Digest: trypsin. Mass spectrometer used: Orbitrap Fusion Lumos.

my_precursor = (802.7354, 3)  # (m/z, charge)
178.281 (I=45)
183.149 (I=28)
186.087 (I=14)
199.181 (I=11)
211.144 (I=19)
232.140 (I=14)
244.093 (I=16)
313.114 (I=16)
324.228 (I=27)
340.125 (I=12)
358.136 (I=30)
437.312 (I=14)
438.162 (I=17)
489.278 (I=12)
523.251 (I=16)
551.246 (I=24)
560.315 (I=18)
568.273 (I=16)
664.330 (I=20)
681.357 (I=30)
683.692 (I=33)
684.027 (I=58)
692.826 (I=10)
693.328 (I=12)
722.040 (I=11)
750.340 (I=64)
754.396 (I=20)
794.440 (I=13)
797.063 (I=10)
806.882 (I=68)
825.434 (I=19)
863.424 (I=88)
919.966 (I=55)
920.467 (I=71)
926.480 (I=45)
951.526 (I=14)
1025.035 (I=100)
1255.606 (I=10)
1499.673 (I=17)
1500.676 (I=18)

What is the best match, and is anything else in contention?
GDANPILLIDEDDVTAGHAASVGR
Match confidence: 99%
Runners-up: none found

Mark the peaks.
mz,ion
232.140,y2 +GR
489.278,y5 +ASV
560.315,y6 +A
754.396,y8 +GH
825.434,y9 +A
926.480,y10 +T
1255.606,y13 +DDV
692.826,y14(2+) +E
1499.673,y15 +D
750.340,y15(2+)
806.882,y16(2+) +I
863.424,y17(2+) +L
919.966,y18(2+) +L
1025.035,y20(2+) +PI
244.093,b3 +GDA
358.136,b4 +N
568.273,b6 +PI
681.357,b7 +L
794.440,b8 +L
340.125,b4-H2O
438.162,b5-NH3
551.246,b6-NH3
664.330,b7-NH3
797.063,precursor-NH3(3+)
183.149,int PI-CO
186.087,int AN
211.144,int PI
324.228,int PIL
437.312,int PILL
693.328,y14(2+) M+1
920.467,y18(2+) M+1
1500.676,y15 M+1